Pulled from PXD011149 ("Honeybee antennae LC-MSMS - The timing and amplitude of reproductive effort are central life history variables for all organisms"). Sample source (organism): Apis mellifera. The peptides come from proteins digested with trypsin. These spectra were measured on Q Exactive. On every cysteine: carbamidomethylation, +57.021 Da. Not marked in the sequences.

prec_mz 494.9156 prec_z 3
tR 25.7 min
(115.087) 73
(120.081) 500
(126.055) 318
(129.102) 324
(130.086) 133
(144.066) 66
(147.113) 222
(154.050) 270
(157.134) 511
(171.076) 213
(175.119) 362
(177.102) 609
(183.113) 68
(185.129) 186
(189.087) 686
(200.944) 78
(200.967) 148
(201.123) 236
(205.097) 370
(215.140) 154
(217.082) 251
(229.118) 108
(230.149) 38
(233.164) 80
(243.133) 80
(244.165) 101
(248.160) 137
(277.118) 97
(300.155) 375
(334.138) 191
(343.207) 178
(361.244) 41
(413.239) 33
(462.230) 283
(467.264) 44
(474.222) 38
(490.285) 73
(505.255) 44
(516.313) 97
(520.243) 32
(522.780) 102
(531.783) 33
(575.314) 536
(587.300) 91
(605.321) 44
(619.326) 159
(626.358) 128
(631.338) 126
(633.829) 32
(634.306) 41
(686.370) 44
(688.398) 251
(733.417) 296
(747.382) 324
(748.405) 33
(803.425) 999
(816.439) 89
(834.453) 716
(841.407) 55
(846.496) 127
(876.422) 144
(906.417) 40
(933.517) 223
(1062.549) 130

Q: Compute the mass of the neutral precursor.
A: 1481.725 Da, obtained as 3 × (m/z − 1.00728).

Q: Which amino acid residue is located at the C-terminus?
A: Lysine [K].

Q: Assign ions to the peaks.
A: 147.113 y1; 248.160 y2; 361.244 y3; 490.285 y4; 619.326 y5; 834.453 y7; 933.517 y8; 467.264 y8 2+; 1062.549 y9; 531.783 y9 2+; 605.321 y10 2+; 633.829 y11 2+; 217.082 b2; 129.102 y1-H2O; 130.086 y1-NH3; 230.149 y2-H2O; 816.439 y7-H2O; 522.780 y9-H2O 2+; 189.087 a2; 334.138 int. EGF; 120.081 immonium F

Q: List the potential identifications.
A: SEGFEVSKEELTK (99%)

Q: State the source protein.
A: Profilin (Q6QEJ7), residues 33 to 45 (other genes whose proteins hold it: 1).

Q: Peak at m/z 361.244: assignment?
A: The annotation at m/z 361.244 is y3, which stands for the last 3 residues (LTK), charge 1+.

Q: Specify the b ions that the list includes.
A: b2.

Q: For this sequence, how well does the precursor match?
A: The calculated m/z is 494.9156, so the error is 0.0 ppm.